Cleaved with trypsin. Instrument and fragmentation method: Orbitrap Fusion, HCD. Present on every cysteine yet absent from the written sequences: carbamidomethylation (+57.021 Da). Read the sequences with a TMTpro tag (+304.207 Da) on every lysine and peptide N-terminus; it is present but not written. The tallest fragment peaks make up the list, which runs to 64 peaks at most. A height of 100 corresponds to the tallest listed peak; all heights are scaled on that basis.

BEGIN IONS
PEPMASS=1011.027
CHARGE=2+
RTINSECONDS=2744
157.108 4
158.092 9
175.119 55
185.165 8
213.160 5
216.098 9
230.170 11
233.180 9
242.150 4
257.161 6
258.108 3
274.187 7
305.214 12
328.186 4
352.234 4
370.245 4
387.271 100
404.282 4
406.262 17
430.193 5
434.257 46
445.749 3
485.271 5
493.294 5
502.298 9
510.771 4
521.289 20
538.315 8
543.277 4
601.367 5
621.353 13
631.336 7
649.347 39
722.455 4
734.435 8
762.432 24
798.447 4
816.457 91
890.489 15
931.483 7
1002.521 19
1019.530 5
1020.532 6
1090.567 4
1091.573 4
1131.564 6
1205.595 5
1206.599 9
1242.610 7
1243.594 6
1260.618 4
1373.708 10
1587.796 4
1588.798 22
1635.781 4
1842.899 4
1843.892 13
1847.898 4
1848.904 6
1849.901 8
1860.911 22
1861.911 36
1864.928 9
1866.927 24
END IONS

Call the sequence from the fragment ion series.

The precursor, m/z 1011.027 with charge state 2+, has neutral mass 2020.039 Da.

For the y series, read from the C-terminus and start from water plus a proton (19.018):
y1 175.119: +156.101 = R
y2 274.187: +99.068 = V
y3 387.271: +113.084 = L/I
y4 502.298: +115.027 = D
y5 601.367: +99.069 = V
y7 816.457: +215.090 = tentatively N + T, or Q + S, order unknown
y8 931.483: +115.026 = D
y9 1002.521: +71.038 = A
y10 1131.564: +129.043 = E
y? 1587.796: +456.232 = a gap, left open
From the last y ion to the intact peptide (MH+): 433.25 = E with the terminal +304.21

b ions: N-terminus first, starting mass one proton (1.007):
b1 434.257: +433.250 = E with the terminal +304.21
b2 521.289: +87.032 = S
b3 649.347: +128.058 = Q
b4 762.432: +113.085 = L/I
b5 890.489: +128.057 = Q
b6 1019.530: +129.041 = E
b7 1090.567: +71.037 = A
b8 1205.595: +115.028 = D

Together the steps give ESQLQEAD{215.090}VDLVR, with each open stretch written as its mass. L is written for L/I.

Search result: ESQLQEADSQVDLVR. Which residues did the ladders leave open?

The gap of 215.090 is SQ, calculated 215.091.
Whole peptide: calculated 2020.040 Da, measured 2020.039.

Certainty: confident, 99%
Annotated peaks: 157.108: y1-H2O, 158.092: y1-NH3, 175.119: y1, 185.165: int LV-CO, 213.160: int LV, 216.098: int SQ, 242.150: int QL, 257.161: y2-NH3, 258.108: int QE, 274.187: y2, 305.214: tag ion, 328.186: int VDL, 370.245: y3-NH3, 387.271: y3, 406.262: a1, 430.193: int DSQV, 434.257: b1, 485.271: y4-NH3, 493.294: a2, 502.298: y4, 521.289: b2, 601.367: y5, 621.353: a3, 631.336: b3-H2O, 649.347: b3, 734.435: a4, 762.432: b4, 798.447: y7-H2O, 816.457: y7, 890.489: b5, 931.483: y8, 1002.521: y9, 1019.530: b6, 1020.532: b6 13C, 1090.567: b7, 1091.573: b7 13C, 1131.564: y10, 1205.595: b8, 1587.796: y14